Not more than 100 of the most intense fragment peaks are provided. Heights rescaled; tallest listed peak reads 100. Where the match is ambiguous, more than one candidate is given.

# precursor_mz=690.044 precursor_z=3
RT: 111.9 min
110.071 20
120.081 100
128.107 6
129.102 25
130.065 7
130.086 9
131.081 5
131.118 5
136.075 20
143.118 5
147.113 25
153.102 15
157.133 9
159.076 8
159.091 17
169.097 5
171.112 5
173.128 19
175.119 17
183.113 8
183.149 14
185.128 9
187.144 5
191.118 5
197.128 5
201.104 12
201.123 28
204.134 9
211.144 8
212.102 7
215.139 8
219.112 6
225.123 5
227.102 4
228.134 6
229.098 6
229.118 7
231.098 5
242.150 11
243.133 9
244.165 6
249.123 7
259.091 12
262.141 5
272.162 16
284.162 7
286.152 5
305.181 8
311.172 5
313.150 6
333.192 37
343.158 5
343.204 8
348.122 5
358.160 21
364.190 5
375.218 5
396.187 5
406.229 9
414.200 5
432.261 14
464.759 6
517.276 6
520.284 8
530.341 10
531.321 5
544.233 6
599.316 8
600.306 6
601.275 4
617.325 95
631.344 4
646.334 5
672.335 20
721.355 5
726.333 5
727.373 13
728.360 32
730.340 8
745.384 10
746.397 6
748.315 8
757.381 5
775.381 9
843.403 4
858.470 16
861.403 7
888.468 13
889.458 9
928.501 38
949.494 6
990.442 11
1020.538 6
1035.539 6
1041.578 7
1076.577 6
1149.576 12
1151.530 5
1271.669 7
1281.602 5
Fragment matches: 175.119: y1 +R, 530.341: y5, 928.501: y8 +PWD, 464.759: y8++, 1041.578: y9 +L, 1271.669: y11 +TE, 159.076: b2 +SA, 272.162: b3 +I, 343.204: b4 +A, 131.081: a2, 244.165: a3, 159.091: imm. W
Possible sequences:
1. SAIAVQGGLTELPWDGGLKR, probability 90%
PTMs: none | Elemental formula: C92H150N26O28 | Intensity explained: 13% | Backbone bonds with an ion: 8 of 19 | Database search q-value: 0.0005 | From protein: Glycerol-3-phosphate acyltransferase 3 (Gpat3, Q8C0N2) | Location: 389-408 | Species: Mus musculus | Measured neutral mass: 2067.110 Da
Likely co-fragmented peptide: VTTMDAELEFAIQPNTTGK (3+, m/z 689.34): 147.113: y1, 201.123: b2, 204.134: y2, 305.181: y3, 406.229: y4, 617.325: y6, 745.384: y7, 748.315: b7, 858.470: y8, 861.403: b8, 990.442: b9, 1076.577: y10

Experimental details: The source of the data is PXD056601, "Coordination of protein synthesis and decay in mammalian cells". This sample is of Mus musculus origin. The proteins underwent trypsin digestion. Instrument used: Orbitrap Exploris 480. Fragmentation used: HCD.